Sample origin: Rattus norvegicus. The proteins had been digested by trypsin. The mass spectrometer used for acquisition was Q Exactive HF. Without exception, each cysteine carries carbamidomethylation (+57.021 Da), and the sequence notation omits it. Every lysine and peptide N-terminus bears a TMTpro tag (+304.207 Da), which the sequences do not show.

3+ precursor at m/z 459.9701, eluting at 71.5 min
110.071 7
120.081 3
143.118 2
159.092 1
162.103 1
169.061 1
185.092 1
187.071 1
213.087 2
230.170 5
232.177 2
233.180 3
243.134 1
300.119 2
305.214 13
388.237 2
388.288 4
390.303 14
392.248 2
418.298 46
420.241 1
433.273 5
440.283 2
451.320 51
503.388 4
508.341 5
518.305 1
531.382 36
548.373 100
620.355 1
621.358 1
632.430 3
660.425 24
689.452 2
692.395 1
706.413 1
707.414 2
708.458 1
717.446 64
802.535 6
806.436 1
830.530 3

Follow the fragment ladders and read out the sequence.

In neutral form, the 3+ precursor at m/z 459.9701 has a mass of 1376.888 Da.

b ladder as read from the N-terminus, with a proton (1.007) as the base:
b1 418.298: +417.291 = L/I with the terminal +304.21
b2 531.382: +113.084 = L/I
b3 660.425: +129.043 = E
b4 717.446: +57.021 = G
b5 830.530: +113.084 = L/I
Step from the final b ion to the whole peptide (MH+ - H2O): 529.36 = a gap that may be K(+304.21) + P (this step gives no order)

That gives LLEGL{529.36}; these steps do not settle the rest. Any L could be I.

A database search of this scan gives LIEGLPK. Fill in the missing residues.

529.36: PK(tmtpro), 529.355 by calculation
The whole peptide comes to 1376.889 Da, against 1376.888 measured.

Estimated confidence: highly likely, 95%
Annotated peaks: 169.061 int. EG-H2O, 187.071 int. EG, 243.134 int. IE, 305.214 cleaved tag, 390.303 a1, 418.298 b1, 451.320 y1, 503.388 a2, 531.382 b2, 548.373 y2, 632.430 a3, 660.425 b3, 689.452 parent++, 717.446 b4, 802.535 a5, 830.530 b5